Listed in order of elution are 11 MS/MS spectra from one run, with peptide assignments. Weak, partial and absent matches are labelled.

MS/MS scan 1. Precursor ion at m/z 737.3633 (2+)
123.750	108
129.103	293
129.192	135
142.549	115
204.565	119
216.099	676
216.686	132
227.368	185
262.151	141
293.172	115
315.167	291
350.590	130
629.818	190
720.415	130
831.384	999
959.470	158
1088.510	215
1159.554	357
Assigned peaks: 831.384 = y7, 216.099 = b2, 1159.554 = y10, 315.167 = b3, 1088.510 = y9, 629.818 = y11^2+, 959.470 = y8, 262.151 = y2
Ranking:
  SQVAEKPVEDESR [99%]
Molecular formula: C60H100N18O25 | Precursor error: +0.9 ppm | Residues the ladder does not order: S1-Q2, P7-E11, S12-R13

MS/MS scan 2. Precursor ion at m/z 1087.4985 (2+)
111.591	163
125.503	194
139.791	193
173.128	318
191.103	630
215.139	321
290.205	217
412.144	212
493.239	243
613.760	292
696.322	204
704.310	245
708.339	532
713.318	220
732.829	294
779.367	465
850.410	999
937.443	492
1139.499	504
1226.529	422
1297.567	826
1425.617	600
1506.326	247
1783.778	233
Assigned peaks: 850.410 = b9, 1297.567 = b14, 191.103 = y2, 1425.617 = b15, 708.339 = b7, 1139.499 = b12, 937.443 = b10, 779.367 = b8, 1226.529 = b13, 215.139 = internal LT, 732.829 = b16-H2O^2+, 613.760 = b13^2+, 704.310 = b15-H2O^2+, 493.239 = b5, 1783.778 = b19, 713.318 = b15^2+
Ranking:
  KGGSYSQAASSN[Deamidated]SAQGSDVSLTA [98%]
Molecular formula: C87H140N26O39 | Precursor error: +2.5 ppm | Residues the ladder does not order: K1-Y5, S6-Q7, S11-N12, G16-V19, S20-L21, T22-A23

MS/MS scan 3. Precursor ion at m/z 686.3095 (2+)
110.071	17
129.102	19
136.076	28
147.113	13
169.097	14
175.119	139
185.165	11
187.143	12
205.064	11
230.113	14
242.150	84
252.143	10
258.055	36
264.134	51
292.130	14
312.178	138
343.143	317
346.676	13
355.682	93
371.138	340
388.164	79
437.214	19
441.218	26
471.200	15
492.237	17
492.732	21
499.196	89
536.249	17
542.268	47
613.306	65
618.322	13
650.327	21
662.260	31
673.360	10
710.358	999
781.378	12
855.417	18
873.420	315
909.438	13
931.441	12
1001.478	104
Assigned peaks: 710.358 = y6, 371.138 = b3, 343.143 = a3, 873.420 = y7, 175.119 = y1, 312.178 = y2, 1001.478 = y8, 355.682 = y6^2+, 499.196 = b4, 242.150 = internal IQ, 613.306 = y5, 264.134 = internal QY-CO, 542.268 = y4, 258.055 = b2, 662.260 = b5, 136.076 = Imm-Y, 441.218 = y3, 492.732 = y8-NH3^2+, 437.214 = y7^2+, 855.417 = y7-H2O, 110.071 = Imm-H, 492.237 = y8-H2O^2+, 536.249 = internal PATEH, 471.200 = a4, 169.097 = internal PA, 292.130 = internal QY, 346.676 = y6-H2O^2+
Ranking:
  C[Carbamidomethyl]N[Ammonia-loss]IQYPATEHR [50%]
  C[Carbamidomethyl]NIQ[Ammonia-loss]YPATEHR [20%]

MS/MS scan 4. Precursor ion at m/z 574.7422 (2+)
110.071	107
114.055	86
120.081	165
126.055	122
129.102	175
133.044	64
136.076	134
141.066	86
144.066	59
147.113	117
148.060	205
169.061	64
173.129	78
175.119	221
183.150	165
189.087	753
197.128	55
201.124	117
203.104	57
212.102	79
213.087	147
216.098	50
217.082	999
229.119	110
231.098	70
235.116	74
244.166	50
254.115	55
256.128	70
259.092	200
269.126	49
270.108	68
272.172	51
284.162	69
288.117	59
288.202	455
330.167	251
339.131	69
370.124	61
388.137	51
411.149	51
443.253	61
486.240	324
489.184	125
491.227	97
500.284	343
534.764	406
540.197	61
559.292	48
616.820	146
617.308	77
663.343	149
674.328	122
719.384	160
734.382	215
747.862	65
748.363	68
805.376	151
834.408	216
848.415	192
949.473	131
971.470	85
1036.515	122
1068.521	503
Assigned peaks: 217.082 = b2, 189.087 = a2, 330.167 = b3, 148.060 = y1, 259.092 = y2-H2O, 489.184 = y4, 133.044 = Imm-C(cam), 370.124 = y3-H2O, 443.253 = b4, 388.137 = y3
Ranking:
  SELLGC[Carbamidomethyl]TE[Dehydrated]EE [40%]
  SELLGC[Carbamidomethyl]TEE[Dehydrated]E [35%]
  SELLGC[Carbamidomethyl]T[Dehydrated]EEE [10%]

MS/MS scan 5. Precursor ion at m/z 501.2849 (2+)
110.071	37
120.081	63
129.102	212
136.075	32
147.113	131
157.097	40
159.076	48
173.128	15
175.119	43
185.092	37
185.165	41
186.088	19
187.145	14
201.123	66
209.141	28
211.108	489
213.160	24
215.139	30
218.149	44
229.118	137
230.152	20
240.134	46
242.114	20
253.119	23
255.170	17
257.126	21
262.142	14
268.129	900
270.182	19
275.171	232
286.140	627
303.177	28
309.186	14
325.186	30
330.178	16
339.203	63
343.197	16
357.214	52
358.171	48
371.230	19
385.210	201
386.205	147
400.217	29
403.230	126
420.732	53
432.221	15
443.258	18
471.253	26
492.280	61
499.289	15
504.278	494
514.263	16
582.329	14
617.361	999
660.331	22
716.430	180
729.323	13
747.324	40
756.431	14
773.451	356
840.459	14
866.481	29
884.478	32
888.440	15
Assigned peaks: 617.361 = y6, 268.129 = b3-H2O, 286.140 = b3, 504.278 = y5, 211.108 = b2-H2O, 773.451 = y8, 275.171 = y3, 129.102 = y1-H2O, 385.210 = b4, 716.430 = y7, 386.205 = y4-NH3, 229.118 = b2, 147.113 = y1, 403.230 = y4, 201.123 = a2, 492.280 = prec-H2O^2+, 357.214 = a4, 358.171 = internal TQGA, 159.076 = internal TG, 218.149 = y2, 185.165 = internal VI-CO, 157.097 = internal GV, 215.139 = internal IT, 325.186 = internal ITQ-H2O, 400.217 = internal ITQG, 213.160 = internal VI, 257.126 = internal QGA, 270.182 = internal GVI, 371.230 = internal TGVI, 186.088 = internal QG, 343.197 = internal ITQ, 309.186 = y6^2+, 187.145 = internal IT-CO, 756.431 = y8-NH3
Ranking:
  [Formyl]-VTGVITQGAK [70%]
  VT[Formyl]GVITQGAK [20%]

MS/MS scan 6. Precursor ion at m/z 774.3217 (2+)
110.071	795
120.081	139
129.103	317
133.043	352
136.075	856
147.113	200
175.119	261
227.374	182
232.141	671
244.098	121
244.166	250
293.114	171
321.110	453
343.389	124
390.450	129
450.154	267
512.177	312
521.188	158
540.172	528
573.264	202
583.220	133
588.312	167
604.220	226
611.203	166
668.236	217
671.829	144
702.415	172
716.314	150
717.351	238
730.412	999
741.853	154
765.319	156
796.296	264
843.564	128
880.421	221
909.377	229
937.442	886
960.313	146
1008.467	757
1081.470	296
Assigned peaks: 937.442 = y9, 136.075 = Imm-Y, 110.071 = Imm-H, 1008.467 = y10, 232.141 = y2, 540.172 = b4, 133.043 = Imm-C(cam), 512.177 = a4, 175.119 = y1, 717.351 = y7, 880.421 = y8, 668.236 = b6, 573.264 = y11^2+, 293.114 = internal YE, 588.312 = y6, 611.203 = b5, 765.319 = prec-H2O^2+
Ranking:
  C[Pyro-carbamidomethyl]VC[Carbamidomethyl]HAGYELGADGR [75%]

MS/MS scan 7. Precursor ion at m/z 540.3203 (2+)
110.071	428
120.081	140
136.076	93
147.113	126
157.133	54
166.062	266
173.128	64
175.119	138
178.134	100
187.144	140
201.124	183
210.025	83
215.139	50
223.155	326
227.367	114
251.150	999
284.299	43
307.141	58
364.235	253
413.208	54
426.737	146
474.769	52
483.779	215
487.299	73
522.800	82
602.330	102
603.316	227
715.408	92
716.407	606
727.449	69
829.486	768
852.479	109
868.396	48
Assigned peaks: 251.150 = b2, 829.486 = y7, 716.407 = y6, 110.071 = Imm-H, 223.155 = a2, 364.235 = b3, 483.779 = y8^2+, 175.119 = y1, 474.769 = y8-H2O^2+
Ranking:
  LHLNSNLLR [70%]

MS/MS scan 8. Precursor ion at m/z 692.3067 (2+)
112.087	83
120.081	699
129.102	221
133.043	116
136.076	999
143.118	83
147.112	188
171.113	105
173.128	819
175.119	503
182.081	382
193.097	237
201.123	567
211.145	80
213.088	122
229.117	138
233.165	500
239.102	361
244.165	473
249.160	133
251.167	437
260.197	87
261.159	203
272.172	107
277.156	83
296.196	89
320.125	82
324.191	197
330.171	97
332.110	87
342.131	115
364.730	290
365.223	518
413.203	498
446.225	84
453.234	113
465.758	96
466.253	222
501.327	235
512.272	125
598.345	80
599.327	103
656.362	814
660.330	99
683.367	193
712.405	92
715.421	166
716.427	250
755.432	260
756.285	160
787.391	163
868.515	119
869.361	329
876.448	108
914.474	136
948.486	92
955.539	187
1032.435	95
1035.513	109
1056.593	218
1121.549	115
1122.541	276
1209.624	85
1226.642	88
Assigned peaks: 136.076 = Imm-Y, 182.081 = y1, 239.102 = y2, 869.361 = b8, 756.285 = b7, 213.088 = b2, 342.131 = b3, 1032.435 = b9
Ranking:
  DPEDQGNLYIGY [90%]
Molecular formula: C61H86N14O23 | Precursor error: -0.1 ppm | Residues the ladder does not order: D1-P2, D4-N7

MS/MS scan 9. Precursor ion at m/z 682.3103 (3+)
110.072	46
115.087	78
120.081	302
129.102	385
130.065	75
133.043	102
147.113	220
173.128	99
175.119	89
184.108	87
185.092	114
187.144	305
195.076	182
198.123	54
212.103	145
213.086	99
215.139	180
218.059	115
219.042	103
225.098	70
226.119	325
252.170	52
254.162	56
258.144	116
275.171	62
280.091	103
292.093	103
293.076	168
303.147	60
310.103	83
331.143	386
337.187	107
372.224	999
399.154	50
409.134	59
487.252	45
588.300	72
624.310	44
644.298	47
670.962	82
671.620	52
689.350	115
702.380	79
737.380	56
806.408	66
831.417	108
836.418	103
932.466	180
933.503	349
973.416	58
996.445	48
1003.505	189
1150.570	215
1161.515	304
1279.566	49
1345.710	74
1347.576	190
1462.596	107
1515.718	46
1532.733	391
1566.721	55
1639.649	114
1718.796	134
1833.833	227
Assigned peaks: no ion series assigned
Ranking: no reliable match

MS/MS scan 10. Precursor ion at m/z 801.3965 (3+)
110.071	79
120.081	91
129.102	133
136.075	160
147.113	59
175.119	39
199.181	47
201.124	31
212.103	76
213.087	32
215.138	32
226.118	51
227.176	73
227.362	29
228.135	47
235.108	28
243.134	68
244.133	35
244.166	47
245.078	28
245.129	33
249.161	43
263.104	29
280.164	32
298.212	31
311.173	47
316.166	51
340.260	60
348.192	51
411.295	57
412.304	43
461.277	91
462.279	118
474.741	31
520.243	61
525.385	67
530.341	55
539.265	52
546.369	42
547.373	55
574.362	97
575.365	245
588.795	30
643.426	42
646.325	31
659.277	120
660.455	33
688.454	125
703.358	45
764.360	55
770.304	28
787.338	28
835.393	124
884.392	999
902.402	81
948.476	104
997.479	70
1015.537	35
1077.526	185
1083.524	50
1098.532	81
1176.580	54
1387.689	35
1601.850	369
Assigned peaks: 884.392 = y8, 1077.526 = b9, 129.102 = y1-H2O, 835.393 = b7, 659.277 = y6, 948.476 = b8, 120.081 = Imm-F, 1098.532 = y10, 997.479 = y9, 243.134 = internal LE, 520.243 = b4, 147.113 = y1, 764.360 = b6, 1176.580 = b10, 539.265 = b9^2+, 226.118 = b2-H2O, 316.166 = internal PFA, 228.135 = internal VQ, 244.166 = y2, 703.358 = b12^2+, 1387.689 = b12-H2O, 244.133 = b2, 245.129 = internal FP, 215.138 = internal TL, 474.741 = b8^2+, 588.795 = b10^2+, 245.078 = internal DE, 770.304 = y7-NH3, 787.338 = y7
Ranking:
  KDEFPFALEVQTLPQTC[Carbamidomethyl]D[Dehydrated]GPK [50%]
  KDEFPFALEVQTLPQT[Dehydrated]C[Carbamidomethyl]DGPK [40%]

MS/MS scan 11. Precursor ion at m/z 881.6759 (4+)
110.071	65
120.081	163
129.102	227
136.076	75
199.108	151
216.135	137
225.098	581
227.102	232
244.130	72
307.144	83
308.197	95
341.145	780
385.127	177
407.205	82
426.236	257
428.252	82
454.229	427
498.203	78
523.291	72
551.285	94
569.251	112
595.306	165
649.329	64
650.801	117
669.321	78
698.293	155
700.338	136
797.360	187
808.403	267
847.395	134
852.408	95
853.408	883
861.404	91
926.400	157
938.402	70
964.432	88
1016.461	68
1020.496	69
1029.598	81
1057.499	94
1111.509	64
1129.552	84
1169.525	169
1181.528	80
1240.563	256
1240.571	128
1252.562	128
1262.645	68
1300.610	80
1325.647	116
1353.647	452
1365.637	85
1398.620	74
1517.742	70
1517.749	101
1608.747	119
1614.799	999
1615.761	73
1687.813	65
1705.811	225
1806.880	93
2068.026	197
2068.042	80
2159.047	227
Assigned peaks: no ion series assigned
Ranking: unknown

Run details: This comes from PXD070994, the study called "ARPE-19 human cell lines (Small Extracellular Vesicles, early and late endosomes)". Sample from Homo sapiens. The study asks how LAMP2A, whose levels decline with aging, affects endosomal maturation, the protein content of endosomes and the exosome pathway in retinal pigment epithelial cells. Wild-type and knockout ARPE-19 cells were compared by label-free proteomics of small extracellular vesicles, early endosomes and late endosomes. Enzymatic digestion was performed using trypsin. Instrument | Q Exactive HF.